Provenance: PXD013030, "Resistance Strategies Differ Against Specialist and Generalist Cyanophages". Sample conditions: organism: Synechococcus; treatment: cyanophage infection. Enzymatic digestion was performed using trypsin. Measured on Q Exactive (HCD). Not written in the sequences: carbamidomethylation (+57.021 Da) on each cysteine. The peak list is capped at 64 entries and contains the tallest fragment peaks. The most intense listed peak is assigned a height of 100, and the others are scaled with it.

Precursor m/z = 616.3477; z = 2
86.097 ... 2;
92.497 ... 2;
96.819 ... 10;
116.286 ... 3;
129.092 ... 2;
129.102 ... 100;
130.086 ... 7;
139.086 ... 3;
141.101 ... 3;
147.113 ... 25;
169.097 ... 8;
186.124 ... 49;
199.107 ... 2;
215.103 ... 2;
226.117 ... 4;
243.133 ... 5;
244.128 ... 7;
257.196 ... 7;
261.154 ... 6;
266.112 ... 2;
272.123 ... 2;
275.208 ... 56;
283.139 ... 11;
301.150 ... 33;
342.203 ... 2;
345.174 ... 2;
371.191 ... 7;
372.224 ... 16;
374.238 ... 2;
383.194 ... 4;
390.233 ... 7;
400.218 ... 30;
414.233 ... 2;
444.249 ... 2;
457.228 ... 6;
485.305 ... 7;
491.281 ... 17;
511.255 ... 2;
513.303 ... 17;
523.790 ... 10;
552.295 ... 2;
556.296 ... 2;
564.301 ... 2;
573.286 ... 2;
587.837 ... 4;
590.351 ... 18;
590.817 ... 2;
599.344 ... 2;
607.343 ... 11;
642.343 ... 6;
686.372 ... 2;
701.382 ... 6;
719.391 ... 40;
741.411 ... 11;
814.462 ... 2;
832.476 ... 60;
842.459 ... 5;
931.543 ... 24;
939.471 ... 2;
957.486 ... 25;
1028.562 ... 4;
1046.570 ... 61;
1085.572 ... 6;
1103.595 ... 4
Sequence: GKDVIEVTDKK
Conf.: firm
PTMs: none
Precursor mass error: -0.9 ppm
Bond coverage: 10 of 10
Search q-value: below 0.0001
Assigned peaks: immonium L/I = 86.097; y1-H2O+ = 129.102; y1-NH3+ = 130.086; y1+ = 147.113; b2-NH3+ = 169.097; b2+ = 186.124; internal DV = 215.103; internal IE = 243.133; internal KD = 244.128; y2-H2O+ = 257.196; y2+ = 275.208; b3-H2O+ = 283.139; b3+ = 301.150; internal VIE = 342.203; internal TDK = 345.174; y3-H2O+ = 372.224; b4-NH3+ = 383.194; y3+ = 390.233; b4+ = 400.218; internal DVIE = 457.228; a5+ = 485.305; y4+ = 491.281; b5+ = 513.303; y9++ = 523.790; y10++ = 587.837; y5+ = 590.351; precursor-H2O++ = 607.343; b6+ = 642.343; y6-H2O+ = 701.382; y6+ = 719.391; b7+ = 741.411; y7-H2O+ = 814.462; y7+ = 832.476; b8+ = 842.459; y8+ = 931.543; b9-H2O+ = 939.471; b9+ = 957.486; y9-H2O+ = 1028.562; y9+ = 1046.570; b10+ = 1085.572